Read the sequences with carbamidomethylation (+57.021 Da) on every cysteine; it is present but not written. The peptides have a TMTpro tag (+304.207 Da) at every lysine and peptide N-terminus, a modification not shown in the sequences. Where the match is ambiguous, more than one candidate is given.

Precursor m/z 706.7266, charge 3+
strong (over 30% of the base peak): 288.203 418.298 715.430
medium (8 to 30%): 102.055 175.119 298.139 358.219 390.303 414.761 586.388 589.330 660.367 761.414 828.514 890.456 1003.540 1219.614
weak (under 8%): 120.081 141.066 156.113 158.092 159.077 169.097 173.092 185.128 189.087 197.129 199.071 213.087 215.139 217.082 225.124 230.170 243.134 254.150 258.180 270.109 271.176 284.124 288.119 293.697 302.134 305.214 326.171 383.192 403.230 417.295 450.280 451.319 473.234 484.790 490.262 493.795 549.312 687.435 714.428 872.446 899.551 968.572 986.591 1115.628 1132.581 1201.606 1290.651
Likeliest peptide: IPAEIASEIETAVSDLR - 99%
Modifications: only the fixed ones
Precursor error: +1.8 ppm
Explained intensity: 86%
Cleavages seen: 15 of 16
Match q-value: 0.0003
Neutral mass: 2117.158 Da
Order taken from the database: P2-A3
Peak identities: 715.43 b4, 418.30 b1, 288.20 y2, 890.46 y8, 761.41 y7, 586.39 b3, 1003.54 y9, 175.12 y1, 660.37 y6, 102.06 immonium E, 589.33 y5, 828.51 b5, 1219.61 y11, 390.30 a1, 298.14 internal PAE, 490.26 y4, 899.55 b6, 217.08 internal SE, 305.21 tag ion, 243.13 internal EI, 215.14 internal EI-CO, 270.11 internal ASE-H2O, 271.18 y2-NH3, 199.07 internal SE-H2O, 687.44 a4, 403.23 y3, 872.45 y8-H2O, 1115.63 b8, 1290.65 y12, 1132.58 y10, 968.57 b7-H2O, 302.13 internal ETA, 158.09 y1-NH3, 141.07 internal AS-H2O, 284.12 internal ETA-H2O, 159.08 internal AS, 185.13 internal IA, 169.10 internal PA, 1201.61 y11-H2O, 225.12 internal EI-H2O, 288.12 internal ASE, 473.23 y4-NH3, 189.09 internal SE-CO, 173.09 internal TA, 986.59 b7

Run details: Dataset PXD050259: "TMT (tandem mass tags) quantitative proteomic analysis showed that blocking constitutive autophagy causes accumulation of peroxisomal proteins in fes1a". Species: Arabidopsis thaliana. Sample conditions: material: seedlings; medium: MS solid medium. Peptides were produced with trypsin as the protease. Instrument: Q Exactive HF; fragmentation: HCD.